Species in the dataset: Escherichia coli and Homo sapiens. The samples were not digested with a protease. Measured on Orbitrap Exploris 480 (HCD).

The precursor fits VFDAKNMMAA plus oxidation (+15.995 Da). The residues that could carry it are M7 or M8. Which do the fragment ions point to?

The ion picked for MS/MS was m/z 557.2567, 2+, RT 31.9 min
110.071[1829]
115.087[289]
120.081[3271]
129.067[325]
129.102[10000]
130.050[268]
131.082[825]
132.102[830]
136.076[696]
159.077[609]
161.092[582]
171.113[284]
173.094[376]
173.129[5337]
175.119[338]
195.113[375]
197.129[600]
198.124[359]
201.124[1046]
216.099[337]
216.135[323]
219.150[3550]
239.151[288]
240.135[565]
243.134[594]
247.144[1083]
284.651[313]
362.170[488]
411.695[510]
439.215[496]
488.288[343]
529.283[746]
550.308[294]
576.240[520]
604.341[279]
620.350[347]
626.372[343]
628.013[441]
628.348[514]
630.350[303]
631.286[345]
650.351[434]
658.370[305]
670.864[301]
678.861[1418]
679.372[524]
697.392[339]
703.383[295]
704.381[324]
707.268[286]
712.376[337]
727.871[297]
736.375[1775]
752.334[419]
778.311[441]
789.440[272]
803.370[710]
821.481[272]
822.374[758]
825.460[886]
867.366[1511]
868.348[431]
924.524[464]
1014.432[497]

M7 is the modified position, so the peptide reads VFDAKNM(ox)MAA. The fragment evidence, b7 2+ at 411.695 and b7 at 822.374, agrees with M7 but not with M8.

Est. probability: 0.99
Peak identities:
a2: 219.15
imm F: 120.08
y8: 867.37
b2: 247.14
b7: 822.37
y8-CH4SO: 803.37
y2: 161.09
b7 2+: 411.70
y9: 1014.43
b3: 362.17
y7: 752.33